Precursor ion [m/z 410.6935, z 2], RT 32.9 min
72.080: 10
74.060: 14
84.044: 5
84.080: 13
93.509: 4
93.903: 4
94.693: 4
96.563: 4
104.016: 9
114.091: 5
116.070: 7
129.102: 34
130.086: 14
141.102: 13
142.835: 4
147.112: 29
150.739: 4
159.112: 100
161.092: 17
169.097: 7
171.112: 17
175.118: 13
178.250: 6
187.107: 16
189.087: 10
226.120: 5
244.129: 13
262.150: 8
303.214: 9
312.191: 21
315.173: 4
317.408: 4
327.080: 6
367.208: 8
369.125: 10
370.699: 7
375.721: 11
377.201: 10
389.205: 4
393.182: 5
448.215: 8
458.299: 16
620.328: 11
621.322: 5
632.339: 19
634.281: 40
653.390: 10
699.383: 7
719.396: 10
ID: SVGEGESR
Est. probability: 0.95
Modified residues: none | Chemical formula: C31H53N11O15 | Precursor error: +0.2 ppm | Bond coverage: 5 of 7 | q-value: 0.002 | Observed mass: 819.372 Da | Order not fixed by the main ion series: S1-V2, G5-E6
Labelled peaks:
72.08	imm V
84.04	imm E-H2O
159.11	a2
169.10	b2-H2O
175.12	y1
187.11	b2
226.12	b3-H2O
244.13	b3
262.15	y2
448.22	y4
634.28	y6

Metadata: Sample conditions: organism: Saccharomyces cerevisiae. Peptides were generated by digestion with trypsin. Dissociation method: HCD.